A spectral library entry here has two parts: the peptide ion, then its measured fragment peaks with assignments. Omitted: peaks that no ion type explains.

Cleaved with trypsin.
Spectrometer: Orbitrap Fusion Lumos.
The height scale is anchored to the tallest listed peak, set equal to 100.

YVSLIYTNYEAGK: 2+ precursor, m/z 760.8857
235.144 <100> [a(2)]
136.076 <95> [imm Y]
945.430 <76> [y(8)]
263.139 <48> [b(2)]
332.160 <46> [b(3)-H2O]
1258.628 <37> [y(11)]
1058.513 <36> [y(9)]
782.367 <32> [y(7)]
350.170 <32> [b(3)]
567.275 <22> [y(5)]
275.171 <22> [y(3)]
681.318 <21> [y(6)]
445.244 <16> [b(4)-H2O]
314.206 <14> [internal SLI]
404.214 <14> [y(4)]
379.159 <11> [internal YTN]
Match probability: 99%

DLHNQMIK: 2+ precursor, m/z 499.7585
770.395 <100> [y(6)]
147.113 <64> [y(1)]
608.279 <38> [b(5)]
633.338 <37> [y(5)]
130.086 <36> [y(1)-NH3]
201.123 <34> [a(2)]
129.102 <34> [y(1)-H2O]
739.318 <33> [b(6)]
110.071 <27> [imm H]
366.176 <21> [b(3)]
511.207 <16> [internal HNQM]
104.053 <15> [imm M]
883.479 <14> [y(7)]
260.196 <12> [y(2)]
391.238 <11> [y(3)]
722.294 <10> [b(6)-NH3]
380.164 <8> [internal HNQ]
348.165 <7> [b(3)-H2O]
616.314 <5> [y(5)-NH3]
711.322 <5> [a(6)]
Match probability: 99%